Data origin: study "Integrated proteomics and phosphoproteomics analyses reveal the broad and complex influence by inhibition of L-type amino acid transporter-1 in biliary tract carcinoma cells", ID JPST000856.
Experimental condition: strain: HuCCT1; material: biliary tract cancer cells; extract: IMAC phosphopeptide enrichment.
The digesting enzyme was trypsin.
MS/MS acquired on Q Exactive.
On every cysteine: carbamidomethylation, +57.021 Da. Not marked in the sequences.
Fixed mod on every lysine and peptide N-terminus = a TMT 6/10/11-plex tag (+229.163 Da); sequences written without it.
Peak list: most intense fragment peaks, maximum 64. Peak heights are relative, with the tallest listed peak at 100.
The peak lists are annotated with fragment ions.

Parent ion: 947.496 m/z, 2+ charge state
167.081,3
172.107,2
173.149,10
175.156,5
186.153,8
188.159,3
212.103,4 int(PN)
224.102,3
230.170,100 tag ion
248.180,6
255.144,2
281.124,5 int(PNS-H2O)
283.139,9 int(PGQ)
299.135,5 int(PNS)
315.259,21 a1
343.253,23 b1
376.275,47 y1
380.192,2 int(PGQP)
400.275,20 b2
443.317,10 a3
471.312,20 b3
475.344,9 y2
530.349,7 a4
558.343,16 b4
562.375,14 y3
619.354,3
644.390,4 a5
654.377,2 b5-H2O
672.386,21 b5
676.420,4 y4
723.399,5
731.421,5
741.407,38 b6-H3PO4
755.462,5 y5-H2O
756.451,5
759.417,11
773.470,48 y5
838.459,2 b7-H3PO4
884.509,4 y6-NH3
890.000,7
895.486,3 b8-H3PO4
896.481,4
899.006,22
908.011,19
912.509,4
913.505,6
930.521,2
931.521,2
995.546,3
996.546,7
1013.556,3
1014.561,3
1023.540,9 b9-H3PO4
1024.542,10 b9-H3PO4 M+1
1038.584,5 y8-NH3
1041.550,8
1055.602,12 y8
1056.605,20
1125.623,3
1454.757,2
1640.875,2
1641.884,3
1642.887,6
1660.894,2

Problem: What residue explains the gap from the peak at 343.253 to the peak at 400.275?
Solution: The spacing comes out at 57.022. That corresponds to glycine (G), residue mass 57.021.

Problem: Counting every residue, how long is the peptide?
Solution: Its length is 14 residues.

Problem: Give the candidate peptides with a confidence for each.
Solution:
1) LGASNS[Phospho]PGQPNSVK	confident

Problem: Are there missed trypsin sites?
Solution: None.

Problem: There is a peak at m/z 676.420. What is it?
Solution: The peak at m/z 676.420 is the ion y4, which here means the last 4 residues (NSVK), charge 1+.

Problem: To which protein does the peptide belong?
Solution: RNA-binding protein 25 (RBM25, P49756), residues 672 to 685.